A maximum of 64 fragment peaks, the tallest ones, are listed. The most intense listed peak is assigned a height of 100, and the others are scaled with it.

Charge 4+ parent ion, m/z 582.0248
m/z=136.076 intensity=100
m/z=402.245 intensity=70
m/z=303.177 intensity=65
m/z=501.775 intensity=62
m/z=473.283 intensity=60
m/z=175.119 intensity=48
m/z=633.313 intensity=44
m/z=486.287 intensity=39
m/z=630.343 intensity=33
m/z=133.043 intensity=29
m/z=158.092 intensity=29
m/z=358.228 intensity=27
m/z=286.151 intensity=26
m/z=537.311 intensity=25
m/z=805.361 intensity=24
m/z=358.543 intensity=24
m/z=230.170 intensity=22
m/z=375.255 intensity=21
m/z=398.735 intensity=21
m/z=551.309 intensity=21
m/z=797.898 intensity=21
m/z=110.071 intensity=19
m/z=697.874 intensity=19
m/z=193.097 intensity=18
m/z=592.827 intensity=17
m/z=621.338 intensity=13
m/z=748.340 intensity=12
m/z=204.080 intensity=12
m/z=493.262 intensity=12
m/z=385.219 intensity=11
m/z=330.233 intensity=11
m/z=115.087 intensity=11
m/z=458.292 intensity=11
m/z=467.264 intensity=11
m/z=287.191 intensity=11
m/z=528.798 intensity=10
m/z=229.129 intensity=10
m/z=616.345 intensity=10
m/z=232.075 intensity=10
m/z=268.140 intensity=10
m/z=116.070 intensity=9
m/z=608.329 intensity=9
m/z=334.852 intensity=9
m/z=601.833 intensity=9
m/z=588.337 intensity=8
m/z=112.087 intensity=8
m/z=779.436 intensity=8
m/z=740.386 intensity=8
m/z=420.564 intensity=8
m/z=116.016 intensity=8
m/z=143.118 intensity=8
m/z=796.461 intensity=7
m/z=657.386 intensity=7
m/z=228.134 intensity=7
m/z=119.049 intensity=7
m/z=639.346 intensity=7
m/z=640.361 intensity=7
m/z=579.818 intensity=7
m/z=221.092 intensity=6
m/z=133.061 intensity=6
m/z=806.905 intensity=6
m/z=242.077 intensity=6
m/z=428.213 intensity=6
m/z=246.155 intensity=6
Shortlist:
#1 (+229.16)-GAQPGRHS(+79.97)VTGYGDC(+57.02)AVGAR: high, 98%
Modifications: a TMT 6/10/11-plex tag on the N-terminus, phosphorylation on S8 and carbamidomethylation on C15; Calculated monoisotopic mass: 2324.0684 Da; Error: +0.7 ppm; Cleavages seen: 14 of 19; Protein: LIM domain-containing protein ajuba (AJUBA, Q96IF1); Location: 256-275; Observed mass: 2324.070 Da; Residues the ladder does not order: P4-G5, S8-Y12
Marked peaks:
110.071,immonium H
112.087,immonium R-NH3
133.043,immonium C(cam)
136.076,immonium Y
158.092,y1-NH3
175.119,y1
193.097,internal GY-CO
204.080,internal C(+57.02)A-CO
221.092,internal GY
228.134,internal AVG
229.129,y2-NH3
230.170,tag ion
232.075,internal C(+57.02)A
246.155,y2
286.151,y3-NH3
287.191,b1
303.177,y3
330.233,a2
358.228,b2
385.219,y4-NH3
398.735,b6++
402.245,y4
458.292,a3
467.264,b7++
473.283,y5
486.287,b3
501.775,b8-H3PO4++
551.309,b9-H3PO4++
601.833,b10-H3PO4++
630.343,b11-H3PO4++
633.313,y6
640.361,b5
740.386,b13-H3PO4++
748.340,y7
779.436,b6-NH3
796.461,b6
797.898,b14-H3PO4++
805.361,y8

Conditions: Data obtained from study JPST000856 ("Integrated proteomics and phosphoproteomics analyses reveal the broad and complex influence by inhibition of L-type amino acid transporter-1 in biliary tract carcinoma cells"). Organism of origin: Homo sapiens. Recorded for this sample: strain: KKU-213; material: biliary tract cancer cells; extract: IMAC phosphopeptide enrichment. Digestion of the proteins employed trypsin. Measured on Q Exactive.